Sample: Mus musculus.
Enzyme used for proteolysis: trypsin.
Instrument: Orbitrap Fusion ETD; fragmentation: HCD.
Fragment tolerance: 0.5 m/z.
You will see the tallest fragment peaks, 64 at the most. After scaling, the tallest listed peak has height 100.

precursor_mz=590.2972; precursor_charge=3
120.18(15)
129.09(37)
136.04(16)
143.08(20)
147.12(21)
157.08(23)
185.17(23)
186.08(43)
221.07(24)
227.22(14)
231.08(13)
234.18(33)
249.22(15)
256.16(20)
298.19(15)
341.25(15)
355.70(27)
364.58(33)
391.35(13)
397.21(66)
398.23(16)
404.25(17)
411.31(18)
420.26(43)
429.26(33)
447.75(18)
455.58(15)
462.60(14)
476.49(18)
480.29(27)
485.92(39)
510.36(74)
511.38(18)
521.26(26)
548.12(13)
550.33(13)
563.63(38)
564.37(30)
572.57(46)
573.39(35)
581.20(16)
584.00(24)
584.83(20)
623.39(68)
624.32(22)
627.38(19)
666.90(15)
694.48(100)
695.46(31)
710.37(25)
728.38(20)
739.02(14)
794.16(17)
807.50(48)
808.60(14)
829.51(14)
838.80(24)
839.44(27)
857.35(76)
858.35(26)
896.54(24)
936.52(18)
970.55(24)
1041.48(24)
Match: AH(cam)MGMFTELAILYSK
ID confidence: 0.40
Alternative assignments: AHM(cam)GMFTELAILYSK 0.25; AHMGM(cam)FTELAILYSK 0.15; (cam)-AHMGMFTELAILYSK 0.05
Fragment ions under the best match: immonium F (120.18), y1-H2O (129.09), immonium Y (136.04), y1 (147.12), y2 (234.18), y3 or b3 (397.21), y7^2 (404.25), y4 (510.36), y4 isotope (511.38), y5 (623.39), y5 isotope (624.32), y6 (694.48), y6 isotope (695.46), y7 (807.50), y7 isotope (808.60), y8 (936.52)